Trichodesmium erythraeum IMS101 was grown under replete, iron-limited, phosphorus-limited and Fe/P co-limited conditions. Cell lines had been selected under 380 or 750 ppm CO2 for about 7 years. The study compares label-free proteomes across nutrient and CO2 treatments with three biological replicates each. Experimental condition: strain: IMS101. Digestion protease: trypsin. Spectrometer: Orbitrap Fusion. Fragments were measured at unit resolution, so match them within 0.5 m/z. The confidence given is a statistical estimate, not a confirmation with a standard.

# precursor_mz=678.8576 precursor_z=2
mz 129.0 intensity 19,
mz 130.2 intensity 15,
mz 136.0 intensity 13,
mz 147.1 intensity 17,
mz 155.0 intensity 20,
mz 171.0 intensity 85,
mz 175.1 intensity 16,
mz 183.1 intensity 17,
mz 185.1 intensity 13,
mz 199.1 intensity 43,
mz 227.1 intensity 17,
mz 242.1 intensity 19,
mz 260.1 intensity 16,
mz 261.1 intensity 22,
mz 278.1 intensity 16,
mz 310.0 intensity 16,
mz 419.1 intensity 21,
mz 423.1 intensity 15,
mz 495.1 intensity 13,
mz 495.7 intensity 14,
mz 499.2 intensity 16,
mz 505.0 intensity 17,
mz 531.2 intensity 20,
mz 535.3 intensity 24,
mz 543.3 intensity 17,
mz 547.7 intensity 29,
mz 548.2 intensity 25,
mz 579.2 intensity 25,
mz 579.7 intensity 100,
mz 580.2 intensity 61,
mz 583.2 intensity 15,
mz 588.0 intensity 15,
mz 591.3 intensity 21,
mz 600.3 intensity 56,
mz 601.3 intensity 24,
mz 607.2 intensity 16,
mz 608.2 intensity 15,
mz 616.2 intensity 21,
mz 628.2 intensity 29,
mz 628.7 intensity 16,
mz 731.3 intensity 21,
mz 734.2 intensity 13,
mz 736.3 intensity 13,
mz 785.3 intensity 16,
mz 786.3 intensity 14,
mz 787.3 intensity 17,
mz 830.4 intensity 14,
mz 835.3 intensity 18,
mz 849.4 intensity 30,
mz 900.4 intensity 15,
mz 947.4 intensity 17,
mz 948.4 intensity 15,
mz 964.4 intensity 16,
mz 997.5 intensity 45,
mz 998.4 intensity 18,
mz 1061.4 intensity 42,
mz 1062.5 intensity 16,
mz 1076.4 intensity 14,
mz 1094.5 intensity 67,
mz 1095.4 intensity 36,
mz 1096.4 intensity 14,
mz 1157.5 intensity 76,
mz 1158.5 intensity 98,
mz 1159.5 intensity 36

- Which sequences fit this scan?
  TPPPDLESLM(+15.99)LK
Confidence: very strong

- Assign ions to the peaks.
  [(579.7, "y10^2"), (1158.5, "y10"), (171.0, "a2"), (199.1, "b2"), (1061.4, "y9"), (1159.5, "y10+i"), (849.4, "y7"), (628.2, "y11^2"), (531.2, "y9^2"), (129.0, "y1-18"), (242.1, "y2-18"), (147.1, "y1"), (947.4, "y8-17"), (607.2, "y5"), (1062.5, "y9+i"), (964.4, "y8"), (278.1, "b3-18"), (260.1, "y2"), (736.3, "y6")]